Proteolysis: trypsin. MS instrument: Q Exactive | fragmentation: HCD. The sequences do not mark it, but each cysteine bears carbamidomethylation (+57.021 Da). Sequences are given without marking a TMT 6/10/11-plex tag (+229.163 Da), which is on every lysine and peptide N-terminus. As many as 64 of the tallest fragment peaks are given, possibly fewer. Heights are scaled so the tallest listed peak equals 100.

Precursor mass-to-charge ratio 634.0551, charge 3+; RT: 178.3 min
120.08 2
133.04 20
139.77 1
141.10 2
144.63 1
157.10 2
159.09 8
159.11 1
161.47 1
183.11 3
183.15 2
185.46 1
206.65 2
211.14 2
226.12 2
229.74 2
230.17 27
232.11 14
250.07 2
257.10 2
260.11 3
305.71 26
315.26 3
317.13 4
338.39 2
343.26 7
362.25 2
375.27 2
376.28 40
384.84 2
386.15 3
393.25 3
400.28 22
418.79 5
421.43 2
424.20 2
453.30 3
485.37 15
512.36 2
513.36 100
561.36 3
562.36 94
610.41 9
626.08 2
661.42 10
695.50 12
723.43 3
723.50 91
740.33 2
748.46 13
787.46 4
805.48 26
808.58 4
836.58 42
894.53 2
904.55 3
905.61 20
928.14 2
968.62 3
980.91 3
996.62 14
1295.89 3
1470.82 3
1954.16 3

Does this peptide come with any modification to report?
The answer is no.

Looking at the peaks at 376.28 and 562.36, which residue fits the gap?
Difference 186.08, in line with tryptophan (W) (residue mass 186.08).

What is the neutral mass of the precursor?
Using (m/z − 1.00728) × 3, the mass is 1899.143 Da.

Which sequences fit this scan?
#1 IGLPILCVGSVWK (confidence 99%)

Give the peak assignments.
133.04 → Imm-C(cam)
157.10 → int(VG)
159.09 → Imm-W
183.15 → int(LP-CO)
211.14 → int(LP)
230.17 → whole tag
232.11 → int(CV-CO)
260.11 → int(CV)
315.26 → a1
317.13 → int(CVG)
343.26 → b1
376.28 → y1
400.28 → b2
485.37 → a3
513.36 → b3
562.36 → y2
610.41 → b4
661.42 → y3
695.50 → a5
723.50 → b5
748.46 → y4
787.46 → y5-H2O
805.48 → y5
808.58 → a6
836.58 → b6
904.55 → y6
968.62 → a7
996.62 → b7

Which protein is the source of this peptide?
N-acetyl-D-glucosamine kinase (NAGK, Q9UJ70), residues 262 to 274.

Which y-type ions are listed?
y1, y2, y3, y4, y5 and y6.

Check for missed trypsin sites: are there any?
No site was missed.

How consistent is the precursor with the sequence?
Theory gives m/z 634.0547; the error is then +0.7 ppm.